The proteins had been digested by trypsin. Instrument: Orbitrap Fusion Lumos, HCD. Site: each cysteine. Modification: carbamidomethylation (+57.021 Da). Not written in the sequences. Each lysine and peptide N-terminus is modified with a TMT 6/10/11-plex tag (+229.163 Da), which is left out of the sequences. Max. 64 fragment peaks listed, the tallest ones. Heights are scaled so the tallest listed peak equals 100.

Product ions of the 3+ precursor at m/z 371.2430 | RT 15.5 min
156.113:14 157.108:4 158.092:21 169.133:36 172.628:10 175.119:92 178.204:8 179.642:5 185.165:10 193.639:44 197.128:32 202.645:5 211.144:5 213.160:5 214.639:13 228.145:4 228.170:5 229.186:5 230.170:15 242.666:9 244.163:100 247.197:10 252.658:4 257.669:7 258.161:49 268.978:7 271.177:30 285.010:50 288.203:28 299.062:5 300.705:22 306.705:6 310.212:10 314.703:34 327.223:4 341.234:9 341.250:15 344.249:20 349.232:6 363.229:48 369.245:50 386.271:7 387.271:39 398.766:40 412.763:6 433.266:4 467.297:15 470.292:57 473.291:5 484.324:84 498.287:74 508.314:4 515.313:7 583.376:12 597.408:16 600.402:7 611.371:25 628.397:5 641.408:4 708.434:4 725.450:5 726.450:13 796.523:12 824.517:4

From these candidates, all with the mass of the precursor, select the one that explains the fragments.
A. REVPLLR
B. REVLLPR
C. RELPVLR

Choice C (RELPVLR). Count of matched b and y ions: 10 for A, 7 for B and 17 for C.

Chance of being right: 0.99
Explained peaks: 157.108: y1-H2O, 158.092: y1-NH3, 169.133: int(PV-CO), 175.119: y1, 185.165: int(VL-CO), 193.639: b1(2+), 197.128: int(PV), 211.144: int(LP), 213.160: int(VL), 230.170: cleaved tag, 242.666: y4(2+), 258.161: b2(2+), 271.177: y2-NH3, 288.203: y2, 310.212: int(LPV), 314.703: b3(2+), 363.229: b4(2+), 386.271: b1, 387.271: y3, 412.763: b5(2+), 467.297: y4-NH3, 484.324: y4, 498.287: b2-NH3, 515.313: b2, 597.408: y5, 600.402: a3, 611.371: b3-NH3, 628.397: b3, 725.450: b4, 726.450: y6, 796.523: a5, 824.517: b5